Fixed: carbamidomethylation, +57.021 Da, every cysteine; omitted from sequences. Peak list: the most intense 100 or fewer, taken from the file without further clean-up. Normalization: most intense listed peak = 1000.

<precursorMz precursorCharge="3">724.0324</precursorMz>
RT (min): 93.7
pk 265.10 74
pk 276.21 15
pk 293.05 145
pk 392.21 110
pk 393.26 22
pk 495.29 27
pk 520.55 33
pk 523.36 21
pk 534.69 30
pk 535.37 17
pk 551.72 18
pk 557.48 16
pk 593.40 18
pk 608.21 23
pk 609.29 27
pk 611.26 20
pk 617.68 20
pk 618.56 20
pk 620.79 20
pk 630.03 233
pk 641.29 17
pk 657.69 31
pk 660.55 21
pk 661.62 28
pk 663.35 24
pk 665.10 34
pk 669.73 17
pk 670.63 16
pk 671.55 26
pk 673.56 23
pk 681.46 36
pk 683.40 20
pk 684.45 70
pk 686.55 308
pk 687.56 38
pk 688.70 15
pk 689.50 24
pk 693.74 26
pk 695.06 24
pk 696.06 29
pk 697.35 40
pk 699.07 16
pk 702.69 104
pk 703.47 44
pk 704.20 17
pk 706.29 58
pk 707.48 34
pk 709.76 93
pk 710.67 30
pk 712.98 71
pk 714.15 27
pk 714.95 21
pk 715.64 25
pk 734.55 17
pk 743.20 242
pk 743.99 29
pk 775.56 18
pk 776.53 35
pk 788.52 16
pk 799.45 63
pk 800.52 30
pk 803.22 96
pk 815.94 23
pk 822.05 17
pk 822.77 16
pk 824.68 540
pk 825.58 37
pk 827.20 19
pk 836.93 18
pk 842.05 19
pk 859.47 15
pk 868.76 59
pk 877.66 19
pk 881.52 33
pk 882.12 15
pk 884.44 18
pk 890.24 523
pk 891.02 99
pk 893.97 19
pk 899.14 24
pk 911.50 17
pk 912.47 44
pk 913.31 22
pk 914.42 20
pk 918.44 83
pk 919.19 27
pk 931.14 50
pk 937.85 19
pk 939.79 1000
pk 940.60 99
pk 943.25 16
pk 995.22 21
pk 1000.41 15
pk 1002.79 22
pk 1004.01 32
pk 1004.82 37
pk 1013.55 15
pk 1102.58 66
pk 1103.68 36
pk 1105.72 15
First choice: YEVMYIIRPNIDEESK[Carbamyl]K
Est. probability: 0.55
Next best: YEVMYIIRPNIDEESKK[Carbamyl] [0.20]; other [0.25]
The peaks do not settle the modification site.
Annotated peaks for the leading candidate:
939.79,y15++
824.68,y13++
890.24,y14++
686.55,y11++
743.20,y12++
630.03,y10++
293.05,b2
392.21,b3
265.10,a2
1102.58,y9
799.45,b6
912.47,b7
1103.68,y9 isotope
800.52,b6 isotope
663.35,y5
393.26,b3 isotope
913.31,b7 isotope
523.36,b4

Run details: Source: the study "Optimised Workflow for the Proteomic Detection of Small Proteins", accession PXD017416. Sample organism: Bacillus subtilis subsp. subtilis str. 168. Recorded for this sample: strain: 168 trp+; material: cells; extract: Lys-C digest; method: LTQ Orbitrap Elite, CID. The fragmentation method was CID. Fragment m/z values are accurate only to about 0.5.